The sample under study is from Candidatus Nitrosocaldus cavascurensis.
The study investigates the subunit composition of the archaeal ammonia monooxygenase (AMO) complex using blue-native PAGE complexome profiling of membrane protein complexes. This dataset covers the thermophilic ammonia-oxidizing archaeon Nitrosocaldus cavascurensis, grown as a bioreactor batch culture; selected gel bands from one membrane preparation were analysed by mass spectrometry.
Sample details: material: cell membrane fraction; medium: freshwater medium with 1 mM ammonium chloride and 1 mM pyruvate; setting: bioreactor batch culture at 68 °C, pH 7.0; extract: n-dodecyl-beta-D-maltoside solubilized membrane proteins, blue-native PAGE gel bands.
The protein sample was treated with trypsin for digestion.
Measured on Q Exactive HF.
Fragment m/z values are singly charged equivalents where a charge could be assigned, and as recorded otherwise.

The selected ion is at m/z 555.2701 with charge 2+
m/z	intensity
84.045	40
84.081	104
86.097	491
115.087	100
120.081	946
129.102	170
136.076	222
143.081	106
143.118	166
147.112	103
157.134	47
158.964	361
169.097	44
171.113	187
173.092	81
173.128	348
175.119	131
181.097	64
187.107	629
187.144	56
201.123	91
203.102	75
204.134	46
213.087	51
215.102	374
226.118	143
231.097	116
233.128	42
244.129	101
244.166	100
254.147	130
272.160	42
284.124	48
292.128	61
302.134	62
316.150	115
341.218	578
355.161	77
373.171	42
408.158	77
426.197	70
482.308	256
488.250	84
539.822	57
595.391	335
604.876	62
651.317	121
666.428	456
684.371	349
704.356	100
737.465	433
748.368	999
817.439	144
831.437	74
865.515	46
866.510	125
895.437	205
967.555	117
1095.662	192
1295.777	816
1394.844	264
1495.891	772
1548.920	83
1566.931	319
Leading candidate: DVFPYM[Oxidation]PPK - confident, 99%
Mods: oxidation on M6
Chemical formula: C53H76N10O14S
Calculated monoisotopic mass: 1108.5263 Da
Intensity explained: 39%
Cleavages seen: 7 of 8
Species: Candidatus Nitrosocaldus
Residues the ladder does not order: D1-V2
Peak annotations: {"748.368": "y6+", "120.081": "immonium F", "187.107": "a2+", "341.218": "y3+", "215.102": "b2+", "684.371": "y6-CH4SO+", "136.076": "immonium Y", "895.437": "y7+", "129.102": "y1-H2O+", "651.317": "y5+", "84.081": "immonium K-NH3", "147.112": "y1+", "244.166": "y2+", "488.250": "y4+", "408.158": "int(PYM[Oxidation])", "831.437": "y7-CH4SO+"}